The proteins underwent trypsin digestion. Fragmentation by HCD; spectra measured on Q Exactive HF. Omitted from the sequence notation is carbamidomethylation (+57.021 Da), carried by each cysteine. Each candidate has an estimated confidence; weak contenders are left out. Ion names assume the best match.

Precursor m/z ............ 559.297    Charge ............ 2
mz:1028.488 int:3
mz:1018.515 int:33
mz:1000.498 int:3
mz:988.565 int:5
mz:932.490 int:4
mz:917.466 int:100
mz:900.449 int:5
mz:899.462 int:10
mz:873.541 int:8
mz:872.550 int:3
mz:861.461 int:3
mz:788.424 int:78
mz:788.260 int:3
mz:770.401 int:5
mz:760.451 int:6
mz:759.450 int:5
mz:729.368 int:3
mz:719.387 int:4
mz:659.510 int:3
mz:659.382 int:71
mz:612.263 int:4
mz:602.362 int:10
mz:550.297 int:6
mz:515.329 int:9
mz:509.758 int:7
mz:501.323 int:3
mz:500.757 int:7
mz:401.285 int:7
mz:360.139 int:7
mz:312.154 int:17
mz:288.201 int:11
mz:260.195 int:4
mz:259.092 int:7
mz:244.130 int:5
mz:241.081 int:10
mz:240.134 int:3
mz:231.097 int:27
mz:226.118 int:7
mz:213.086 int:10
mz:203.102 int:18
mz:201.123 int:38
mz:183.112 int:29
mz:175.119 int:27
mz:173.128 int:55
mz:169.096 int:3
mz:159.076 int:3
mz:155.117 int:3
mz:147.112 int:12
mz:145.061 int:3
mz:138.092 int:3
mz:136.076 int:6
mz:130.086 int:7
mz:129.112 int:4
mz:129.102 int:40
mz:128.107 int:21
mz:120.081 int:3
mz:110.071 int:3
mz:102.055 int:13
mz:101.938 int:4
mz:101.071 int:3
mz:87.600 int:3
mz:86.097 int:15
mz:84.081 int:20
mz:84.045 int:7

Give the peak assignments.
- 175.12: y1
- 288.20: y2
- 401.29: y3
- 515.33: y4
- 602.36: y5
- 659.38: y6
- 788.42: y7
- 917.47: y8
- 1018.52: y9
- 509.76: y9^2
- 201.12: b2
- 899.46: y8-H2O
- 1000.50: y9-H2O
- 500.76: y9-H2O^2
- 183.11: b2-H2O
- 312.15: b3-H2O
- 173.13: a2
- 145.06: internal GS
- 203.10: internal TE-CO
- 213.09: internal TE-H2O
- 231.10: internal TE
- 241.08: internal EE-H2O
- 259.09: internal EE
- 360.14: internal TEE
- 84.05: imm E-H2O
- 86.10: imm L/I
- 102.06: imm E
- 129.11: imm R

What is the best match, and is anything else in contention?
VTEEGSNLIR
P(correct): 0.99

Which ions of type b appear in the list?
b2.